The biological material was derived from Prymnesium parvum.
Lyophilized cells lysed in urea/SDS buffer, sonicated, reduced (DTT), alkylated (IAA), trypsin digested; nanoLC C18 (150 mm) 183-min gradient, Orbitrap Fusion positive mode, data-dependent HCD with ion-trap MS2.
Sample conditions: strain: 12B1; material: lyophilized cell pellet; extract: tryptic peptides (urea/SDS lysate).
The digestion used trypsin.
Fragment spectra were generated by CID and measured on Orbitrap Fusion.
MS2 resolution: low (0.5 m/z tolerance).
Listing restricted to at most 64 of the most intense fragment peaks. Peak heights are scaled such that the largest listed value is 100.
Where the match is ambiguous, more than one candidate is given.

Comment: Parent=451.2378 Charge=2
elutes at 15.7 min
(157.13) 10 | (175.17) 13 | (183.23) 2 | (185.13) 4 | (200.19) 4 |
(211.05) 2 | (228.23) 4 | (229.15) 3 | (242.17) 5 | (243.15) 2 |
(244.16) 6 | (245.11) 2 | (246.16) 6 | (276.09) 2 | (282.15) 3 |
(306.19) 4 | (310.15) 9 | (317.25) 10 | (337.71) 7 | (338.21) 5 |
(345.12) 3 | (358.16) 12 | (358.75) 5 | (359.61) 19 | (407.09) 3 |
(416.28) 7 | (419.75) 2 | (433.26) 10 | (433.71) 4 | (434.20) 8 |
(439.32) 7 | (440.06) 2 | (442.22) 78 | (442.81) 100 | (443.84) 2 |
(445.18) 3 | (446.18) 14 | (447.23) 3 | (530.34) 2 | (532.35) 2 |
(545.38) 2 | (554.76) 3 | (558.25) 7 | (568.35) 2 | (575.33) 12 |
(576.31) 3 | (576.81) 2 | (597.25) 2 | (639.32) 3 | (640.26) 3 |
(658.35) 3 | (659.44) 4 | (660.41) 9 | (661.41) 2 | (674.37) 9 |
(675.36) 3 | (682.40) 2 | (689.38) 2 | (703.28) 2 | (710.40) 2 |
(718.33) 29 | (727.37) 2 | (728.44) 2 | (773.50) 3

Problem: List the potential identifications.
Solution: QVVEEAAR, probability 99%

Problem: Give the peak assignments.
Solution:
  442.22 precursor-H2O++
  446.18 y4
  175.17 y1
  575.33 y5
  317.25 y3
  157.13 y1-H2O
  310.15 b3-NH3
  674.37 y6
  558.25 y5-NH3
  439.32 b4-NH3
  246.16 y2
  200.19 a2
  576.31 y5 isotope
  773.50 y7
  447.23 y4 isotope
  639.32 b6-NH3
  675.36 y6 isotope
  568.35 b5-NH3
  727.37 b7
  710.40 b7-NH3

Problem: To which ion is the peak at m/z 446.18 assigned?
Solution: m/z 446.18, ion y4, the last 4 residues (EAAR), charge 1+.

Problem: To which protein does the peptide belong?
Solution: 1-deoxy-D-xylulose 5-phosphate reductoisomerase, apicoplastic (DXR, B2KJ88), residues 450 to 457 (shared; other genes: 1).

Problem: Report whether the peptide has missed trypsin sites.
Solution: Zero missed sites.